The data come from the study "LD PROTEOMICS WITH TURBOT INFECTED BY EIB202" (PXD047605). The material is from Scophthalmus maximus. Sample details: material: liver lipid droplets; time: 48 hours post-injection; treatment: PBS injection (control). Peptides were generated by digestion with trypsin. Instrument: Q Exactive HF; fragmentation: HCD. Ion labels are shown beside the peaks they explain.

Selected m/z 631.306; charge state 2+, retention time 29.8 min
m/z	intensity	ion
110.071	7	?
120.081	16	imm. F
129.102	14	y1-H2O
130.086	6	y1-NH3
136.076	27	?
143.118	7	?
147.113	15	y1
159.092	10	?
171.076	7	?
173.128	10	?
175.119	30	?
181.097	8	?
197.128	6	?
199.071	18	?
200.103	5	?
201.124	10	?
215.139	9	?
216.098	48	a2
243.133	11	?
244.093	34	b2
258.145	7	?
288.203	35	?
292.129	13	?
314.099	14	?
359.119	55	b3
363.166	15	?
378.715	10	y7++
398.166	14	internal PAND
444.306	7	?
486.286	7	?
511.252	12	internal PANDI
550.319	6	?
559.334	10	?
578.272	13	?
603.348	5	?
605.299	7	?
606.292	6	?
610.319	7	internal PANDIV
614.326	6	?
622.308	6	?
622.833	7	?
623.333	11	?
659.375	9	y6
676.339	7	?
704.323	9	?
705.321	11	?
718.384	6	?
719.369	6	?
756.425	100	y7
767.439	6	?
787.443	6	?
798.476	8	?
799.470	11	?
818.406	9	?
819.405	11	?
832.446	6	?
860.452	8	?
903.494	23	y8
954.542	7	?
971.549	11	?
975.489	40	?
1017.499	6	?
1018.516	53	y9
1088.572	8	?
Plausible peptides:
1) [+57.0215]-GEDFPANDIVK (possible)
2) GE[+57.0215]DFPANDIVK (unlikely)